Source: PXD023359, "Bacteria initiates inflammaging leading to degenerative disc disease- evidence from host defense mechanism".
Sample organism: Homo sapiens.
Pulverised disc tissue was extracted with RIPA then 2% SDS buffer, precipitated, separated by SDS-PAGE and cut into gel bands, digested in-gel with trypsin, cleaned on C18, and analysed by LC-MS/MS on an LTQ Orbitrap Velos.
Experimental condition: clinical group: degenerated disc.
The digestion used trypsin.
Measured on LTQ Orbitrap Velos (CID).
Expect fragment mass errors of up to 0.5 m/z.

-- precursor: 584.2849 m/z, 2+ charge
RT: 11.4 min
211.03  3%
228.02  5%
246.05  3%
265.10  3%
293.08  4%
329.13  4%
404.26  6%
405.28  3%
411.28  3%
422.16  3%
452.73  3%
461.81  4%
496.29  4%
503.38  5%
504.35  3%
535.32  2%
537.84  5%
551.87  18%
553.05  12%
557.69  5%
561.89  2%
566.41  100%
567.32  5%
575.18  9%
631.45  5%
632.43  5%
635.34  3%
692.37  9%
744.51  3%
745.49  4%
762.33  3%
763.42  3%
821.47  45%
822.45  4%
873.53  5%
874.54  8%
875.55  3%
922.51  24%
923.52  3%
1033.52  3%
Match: [Carbamidomethyl]-STTPDITGYR
Est. probability: 35%
Precursor neutral mass: 1166.555 Da
Peaks accounted for:
b2-H2O	228.02
b2	246.05
b3-H2O	329.13
y7^2+	411.28
y8^2+	461.81
y4	496.29
precursor-H2O^2+	575.18
a7	745.49
y7	821.47
y7 13C	822.45
y8	922.51
y8 13C	923.52